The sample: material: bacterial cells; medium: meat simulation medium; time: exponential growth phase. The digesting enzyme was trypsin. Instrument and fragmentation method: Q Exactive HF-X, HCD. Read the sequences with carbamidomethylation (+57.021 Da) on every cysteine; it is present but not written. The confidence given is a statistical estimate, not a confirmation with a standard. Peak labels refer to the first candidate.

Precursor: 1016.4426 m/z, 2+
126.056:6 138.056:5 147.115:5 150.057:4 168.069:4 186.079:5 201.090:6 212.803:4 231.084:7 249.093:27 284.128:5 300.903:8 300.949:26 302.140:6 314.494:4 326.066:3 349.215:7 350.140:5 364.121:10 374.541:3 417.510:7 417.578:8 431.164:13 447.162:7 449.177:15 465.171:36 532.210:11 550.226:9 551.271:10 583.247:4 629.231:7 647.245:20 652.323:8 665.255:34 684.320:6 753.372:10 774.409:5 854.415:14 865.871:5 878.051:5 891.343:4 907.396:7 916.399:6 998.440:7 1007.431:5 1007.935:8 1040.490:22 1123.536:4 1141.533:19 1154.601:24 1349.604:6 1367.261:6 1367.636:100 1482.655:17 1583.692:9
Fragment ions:
ion	m/z
y_1	147.12
y_3	349.22
y_5	551.27
y_6	652.32
y_7	753.37
y_8	854.42
y_10	1040.49
y_11	1141.53
y_13	1367.64
y_13 2+	684.32
y_14	1482.66
y_15	1583.69
y_16 2+	865.87
y_17 2+	916.40
b_2	201.09
b_3	302.14
b_4	449.18
b_5	550.23
b_6	665.26
b_8	891.34
y_11-H2O	1123.54
y_13-H2O	1349.60
y_17-H2O 2+	907.40
b_3-H2O	284.13
b_4-H2O	431.16
b_5-H2O	532.21
b_6-H2O	647.25
precursor-H2O 2+	1007.43
precursor-NH3 2+	1007.94
internal-TM[Oxidation]-H2O	231.08
internal-TM[Oxidation]	249.09
internal-TM[Oxidation]T	350.14
internal-M[Oxidation]TD	364.12
internal-TM[Oxidation]TD	465.17
Proposed peptides:
#1 AETM[Oxidation]TDPETGETTTSDTTK (very high)
Modified residues: oxidation on M4; Molecular formula: C79H130N20O40S; Precursor error: +11.4 ppm; Explained intensity: 76%; Bond coverage: 13 of 18; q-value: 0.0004; From protein: Transporter (RAK27_06605, A0AAW9JUR0); Residues the ladder does not order: A1-E2, P7-E8, G10-E11, S15-D16